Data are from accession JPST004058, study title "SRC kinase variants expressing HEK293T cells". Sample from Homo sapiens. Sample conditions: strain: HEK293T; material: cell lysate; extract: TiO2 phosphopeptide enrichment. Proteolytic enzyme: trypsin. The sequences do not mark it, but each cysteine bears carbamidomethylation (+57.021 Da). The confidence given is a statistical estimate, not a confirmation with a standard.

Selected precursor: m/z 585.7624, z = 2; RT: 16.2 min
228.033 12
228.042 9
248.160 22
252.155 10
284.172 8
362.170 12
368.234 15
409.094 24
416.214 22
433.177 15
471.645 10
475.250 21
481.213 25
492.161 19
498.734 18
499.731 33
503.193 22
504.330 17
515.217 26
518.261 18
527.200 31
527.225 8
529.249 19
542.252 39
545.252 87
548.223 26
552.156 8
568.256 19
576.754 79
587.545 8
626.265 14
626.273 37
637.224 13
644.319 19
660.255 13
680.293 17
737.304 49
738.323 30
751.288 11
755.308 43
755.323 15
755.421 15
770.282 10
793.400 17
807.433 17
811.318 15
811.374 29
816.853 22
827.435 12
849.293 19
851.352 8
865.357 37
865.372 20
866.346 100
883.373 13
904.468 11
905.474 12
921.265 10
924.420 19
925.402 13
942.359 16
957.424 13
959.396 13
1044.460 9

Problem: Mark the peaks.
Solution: y2 284.172 | y3 527.200 | y4 626.273 | y5 755.308 | y6 883.373 | y7++ 498.734 | y8++ 542.252 | b4 416.214 | b5 545.252 | b6 644.319 | y5-H2O 737.304 | y6-H2O 865.357 | y6-NH3 866.346 | y6-H2O++ 433.177 | parent-H2O++ 576.754

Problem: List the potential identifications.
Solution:
#1 SSLQEVY(ph)HK	99%

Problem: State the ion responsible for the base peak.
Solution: It is y6-NH3 at m/z 866.346: the last 6 residues (QEVYHK), charge 1+ after loss of ammonia.

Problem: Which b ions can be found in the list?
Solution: b4, b5 and b6.

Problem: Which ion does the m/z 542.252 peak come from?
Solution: Ion: y8++. m/z: 542.252. Corresponds to the last 8 residues (SLQEVYHK), charge 2+.

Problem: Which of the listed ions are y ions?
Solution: y2, y3, y4, y5, y6, y7 and y8.